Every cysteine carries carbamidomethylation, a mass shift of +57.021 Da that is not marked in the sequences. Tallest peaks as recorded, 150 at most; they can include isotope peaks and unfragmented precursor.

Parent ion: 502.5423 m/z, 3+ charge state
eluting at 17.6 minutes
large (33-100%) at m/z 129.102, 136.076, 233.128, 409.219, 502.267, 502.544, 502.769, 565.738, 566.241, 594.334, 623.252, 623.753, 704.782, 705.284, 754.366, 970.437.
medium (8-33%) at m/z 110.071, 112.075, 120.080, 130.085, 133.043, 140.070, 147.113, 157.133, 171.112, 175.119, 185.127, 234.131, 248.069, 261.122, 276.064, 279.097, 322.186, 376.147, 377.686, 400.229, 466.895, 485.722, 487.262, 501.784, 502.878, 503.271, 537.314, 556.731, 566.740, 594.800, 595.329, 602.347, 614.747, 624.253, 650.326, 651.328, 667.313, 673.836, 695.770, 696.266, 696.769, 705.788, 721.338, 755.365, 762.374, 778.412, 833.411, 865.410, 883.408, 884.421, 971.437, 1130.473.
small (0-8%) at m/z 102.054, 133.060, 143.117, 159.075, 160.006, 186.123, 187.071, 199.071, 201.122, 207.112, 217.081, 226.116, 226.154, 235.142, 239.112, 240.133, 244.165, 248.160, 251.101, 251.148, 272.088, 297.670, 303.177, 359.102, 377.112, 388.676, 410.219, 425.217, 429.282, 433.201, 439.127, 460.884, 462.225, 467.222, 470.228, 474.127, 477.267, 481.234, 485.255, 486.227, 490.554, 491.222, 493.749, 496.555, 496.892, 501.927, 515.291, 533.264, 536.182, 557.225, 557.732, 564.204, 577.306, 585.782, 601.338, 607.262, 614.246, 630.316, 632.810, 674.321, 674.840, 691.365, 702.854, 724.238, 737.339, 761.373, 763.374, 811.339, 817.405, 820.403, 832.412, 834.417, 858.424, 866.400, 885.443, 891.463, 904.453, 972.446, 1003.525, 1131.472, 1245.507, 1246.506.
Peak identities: 175.119 (y1 +R); 322.186 (y2 +F); 409.219 (y3 +S); 537.314 (y4 +K); 594.334 (y5 +G); 297.670 (y5(2+)); 754.366 (y6 +C); 377.686 (y6(2+)); 883.408 (y7 +E); 970.437 (y8 +S); 485.722 (y8(2+)); 1130.473 (y9 +C); 565.738 (y9(2+)); 1245.507 (y10 +D); 623.252 (y10(2+)); 704.782 (y11(2+) +Y); 261.122 (b2 +PY); 376.147 (b3 +D); 536.182 (b4 +C); 577.306 (y5-17); 737.339 (y6-17); 433.201 (y7-18(2+)); 556.731 (y9-18(2+)); 557.225 (y9-17(2+)); 614.246 (y10-18(2+)); 695.770 (y11-18(2+)); 233.128 (a2); 502.544 (parent(3+)); 186.123 (int. GK); 199.071 (int. SE-18); 217.081 (int. SE); 248.069 (int. CS); 251.101 (int. YD-28); 276.064 (int. DC); 279.097 (int. YD); 359.102 (int. CSE-18); 377.112 (int. CSE); 439.127 (int. YDC); 102.054 (imm E); 120.080 (imm F); 133.043 (imm C(cam)); 136.076 (imm Y); 234.131 (a2+i); 410.219 (y3+i); 486.227 (y8(2+)+i); 502.878 (parent(3+)+i); 566.241 (y9(2+)+i); 566.740 (y9(2+)+2i); 614.747 (y10-18(2+)+i); 623.753 (y10(2+)+i); 624.253 (y10(2+)+2i); 696.266 (y11-18(2+)+i); 696.769 (y11-18(2+)+2i); 705.284 (y11(2+)+i); 705.788 (y11(2+)+2i); 755.365 (y6+i); 971.437 (y8+i); 972.446 (y8+2i); 1131.472 (y9+i); 1246.506 (y10+i)
Peptide: PYDCSECGKSFR
Conf.: 99%
Modifications: only the fixed ones
Calculated monoisotopic mass: 1504.6075 Da
Explained intensity: 60%
Measured neutral mass: 1504.605 Da

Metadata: Experimental condition: run type: standard. Fragmentation by HCD. Sample: chemically synthesised peptides.